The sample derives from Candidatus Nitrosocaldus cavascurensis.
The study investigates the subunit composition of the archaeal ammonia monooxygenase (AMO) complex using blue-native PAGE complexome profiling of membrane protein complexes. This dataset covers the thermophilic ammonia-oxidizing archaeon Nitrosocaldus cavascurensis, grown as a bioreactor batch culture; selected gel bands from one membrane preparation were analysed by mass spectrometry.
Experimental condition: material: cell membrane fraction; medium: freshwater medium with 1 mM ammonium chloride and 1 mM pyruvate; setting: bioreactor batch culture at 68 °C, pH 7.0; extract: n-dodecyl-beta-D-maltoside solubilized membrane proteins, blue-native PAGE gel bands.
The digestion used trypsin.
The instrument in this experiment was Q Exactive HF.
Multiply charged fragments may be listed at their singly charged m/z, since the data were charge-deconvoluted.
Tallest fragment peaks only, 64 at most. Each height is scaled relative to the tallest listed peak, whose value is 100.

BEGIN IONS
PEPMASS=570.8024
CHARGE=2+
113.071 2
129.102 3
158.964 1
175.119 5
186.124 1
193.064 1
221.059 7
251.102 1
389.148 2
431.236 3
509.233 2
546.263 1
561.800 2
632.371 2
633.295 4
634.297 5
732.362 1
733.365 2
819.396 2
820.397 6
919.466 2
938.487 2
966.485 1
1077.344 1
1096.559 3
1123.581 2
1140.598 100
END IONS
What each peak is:
  1140.598 precursor
  175.119 y1
  509.233 b5
  632.371 y6
  938.487 a10
  561.800 precursor-H2O++
  966.485 b10
  186.124 b2
Putative peptide: GKSVDITGSVR with a sodium ion in place of a proton (+21.982 Da); the site is not settled (40%)